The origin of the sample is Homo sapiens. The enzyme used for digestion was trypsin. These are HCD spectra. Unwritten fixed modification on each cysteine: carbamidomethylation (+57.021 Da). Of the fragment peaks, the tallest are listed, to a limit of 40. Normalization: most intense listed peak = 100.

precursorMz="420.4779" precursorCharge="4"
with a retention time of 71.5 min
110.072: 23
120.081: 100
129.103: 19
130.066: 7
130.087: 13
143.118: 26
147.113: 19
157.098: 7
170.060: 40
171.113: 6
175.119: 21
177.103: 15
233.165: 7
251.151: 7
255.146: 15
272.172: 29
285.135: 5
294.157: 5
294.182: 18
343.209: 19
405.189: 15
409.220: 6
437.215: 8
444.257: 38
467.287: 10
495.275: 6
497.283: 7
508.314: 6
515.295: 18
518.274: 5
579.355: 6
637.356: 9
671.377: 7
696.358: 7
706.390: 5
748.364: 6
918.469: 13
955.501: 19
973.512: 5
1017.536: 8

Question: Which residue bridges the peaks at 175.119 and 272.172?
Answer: Difference 97.053, in line with proline (P) (residue mass 97.053).

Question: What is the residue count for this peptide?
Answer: 16 residues long.

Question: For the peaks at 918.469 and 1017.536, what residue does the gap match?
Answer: Spacing 99.067 -> valine (V), residue mass 99.068.

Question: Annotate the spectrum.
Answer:
- immonium F, 120.081
- y4, 444.257
- y2, 272.172
- internal-GL-CO, 143.118
- immonium H, 110.072
- y1, 175.119
- y3, 343.209
- a2, 129.103
- y9-H2O, 955.501
- y5, 515.295
- y2-NH3, 255.146
- b9, 918.469
- internal-ADLH, 437.215
- b10, 1017.536
- y5-H2O, 497.283
- y13-H2O++, 696.358
- internal-LH, 251.151
- b2, 157.098
- internal-GL, 171.113
- y9, 973.512
- b7, 706.390

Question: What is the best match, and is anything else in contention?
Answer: VGLADLHPDVFATAPR (prob. 99%)

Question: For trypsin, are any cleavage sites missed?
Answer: Zero missed sites.

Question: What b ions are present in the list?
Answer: b2, b7, b9 and b10.

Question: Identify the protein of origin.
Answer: Large ribosomal subunit protein uL4m (MRPL4, Q9BYD3), residues 77 to 92.